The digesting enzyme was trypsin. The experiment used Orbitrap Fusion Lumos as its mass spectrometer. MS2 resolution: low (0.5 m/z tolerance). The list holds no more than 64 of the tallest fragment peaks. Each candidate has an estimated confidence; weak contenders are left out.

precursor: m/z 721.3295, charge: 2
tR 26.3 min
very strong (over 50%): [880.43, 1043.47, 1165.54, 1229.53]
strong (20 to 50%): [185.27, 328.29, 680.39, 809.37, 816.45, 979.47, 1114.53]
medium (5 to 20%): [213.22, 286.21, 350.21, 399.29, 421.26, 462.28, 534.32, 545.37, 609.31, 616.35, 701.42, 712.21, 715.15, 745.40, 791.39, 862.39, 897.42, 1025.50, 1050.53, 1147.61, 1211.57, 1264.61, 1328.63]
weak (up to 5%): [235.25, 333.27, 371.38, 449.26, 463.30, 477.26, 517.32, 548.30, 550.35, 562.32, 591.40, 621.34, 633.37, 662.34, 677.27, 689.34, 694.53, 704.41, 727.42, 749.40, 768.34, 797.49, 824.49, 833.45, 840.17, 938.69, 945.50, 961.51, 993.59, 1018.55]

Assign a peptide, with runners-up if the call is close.
IVDAYAEAM[+15.9949]EEGK [0.99]

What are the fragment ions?
- 185.27: a2
- 213.22: b2
- 328.29: b3
- 333.27: y3
- 371.38: a4
- 399.29: b4
- 462.28: y4
- 534.32: a5
- 562.32: b5
- 609.31: y5
- 616.35: b6-NH3
- 633.37: b6
- 662.34: y6-H2O
- 680.39: y6
- 745.40: b7-NH3
- 791.39: y7-H2O
- 809.37: y7
- 816.45: b8-NH3
- 833.45: b8
- 862.39: y8-H2O
- 880.43: y8
- 1025.50: y9-H2O
- 1043.47: y9
- 1114.53: y10
- 1211.57: y11-H2O
- 1229.53: y11
- 1328.63: y12

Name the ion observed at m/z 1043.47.
The signal at m/z 1043.47 corresponds to y9, namely the last 9 residues (YAEAMEEGK), charge 1+.